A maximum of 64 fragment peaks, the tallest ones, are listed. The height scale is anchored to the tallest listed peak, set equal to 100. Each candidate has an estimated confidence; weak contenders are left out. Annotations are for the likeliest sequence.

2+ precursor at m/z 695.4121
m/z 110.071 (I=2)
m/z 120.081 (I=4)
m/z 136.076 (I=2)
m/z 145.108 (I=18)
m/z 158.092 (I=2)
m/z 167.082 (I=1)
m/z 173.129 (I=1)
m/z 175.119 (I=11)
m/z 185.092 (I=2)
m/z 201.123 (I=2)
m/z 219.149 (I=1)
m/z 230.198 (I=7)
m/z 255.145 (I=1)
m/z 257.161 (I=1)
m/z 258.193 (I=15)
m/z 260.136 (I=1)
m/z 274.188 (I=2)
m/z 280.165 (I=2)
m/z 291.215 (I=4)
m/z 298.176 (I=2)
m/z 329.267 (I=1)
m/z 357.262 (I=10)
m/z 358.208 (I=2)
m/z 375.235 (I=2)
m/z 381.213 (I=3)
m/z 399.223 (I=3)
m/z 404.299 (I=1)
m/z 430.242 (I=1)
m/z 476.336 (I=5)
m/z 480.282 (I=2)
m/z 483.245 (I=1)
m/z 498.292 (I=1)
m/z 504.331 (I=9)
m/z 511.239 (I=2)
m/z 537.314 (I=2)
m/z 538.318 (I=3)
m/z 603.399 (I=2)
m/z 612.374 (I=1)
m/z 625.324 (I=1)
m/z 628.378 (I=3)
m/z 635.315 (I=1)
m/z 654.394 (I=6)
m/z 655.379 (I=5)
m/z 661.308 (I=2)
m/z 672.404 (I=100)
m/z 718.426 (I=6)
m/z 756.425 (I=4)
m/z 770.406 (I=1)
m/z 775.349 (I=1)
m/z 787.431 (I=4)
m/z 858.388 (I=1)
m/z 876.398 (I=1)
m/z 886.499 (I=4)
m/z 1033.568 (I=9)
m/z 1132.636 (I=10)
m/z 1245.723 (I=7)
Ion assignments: 120.08 (F immonium), 145.11 (whole tag), 158.09 (y1-NH3), 167.08 (int PS-H2O), 173.13 (int SL-CO), 175.12 (y1), 185.09 (int PS), 201.12 (int SL), 230.20 (a1), 257.16 (y2-NH3), 258.19 (b1), 274.19 (y2), 280.17 (int PSL-H2O), 298.18 (int PSL), 329.27 (a2), 357.26 (b2), 358.21 (y3-NH3), 375.24 (y3), 399.22 (int PSLT), 476.34 (a3), 498.29 (int PSLTV), 504.33 (b3), 603.40 (b4), 654.39 (y6-H2O), 655.38 (y6-NH3), 672.40 (y6), 718.43 (b5), 770.41 (y7-NH3), 787.43 (y7), 886.50 (y8), 1033.57 (y9), 1132.64 (y10)
Likeliest peptide: (+144.10)-IVFVDPSLTVR
Certainty: 0.99
Explained intensity: 83% | Bonds covered: 8 of 10 | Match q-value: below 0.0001 | Taxon: Mus musculus

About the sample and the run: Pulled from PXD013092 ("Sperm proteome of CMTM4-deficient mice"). Species: Mus musculus. Cmtm4 knockout mice made by CRISPR-Cas9 show male infertility. Sperm proteins from pooled knockout and wild-type mice were compared by iTRAQ-labelled quantitative proteomics. Conditions of this sample: material: sperm; itraq mix: Cmtm4 knockout and wild type. Proteolytic enzyme: trypsin. Spectra were acquired on Q Exactive.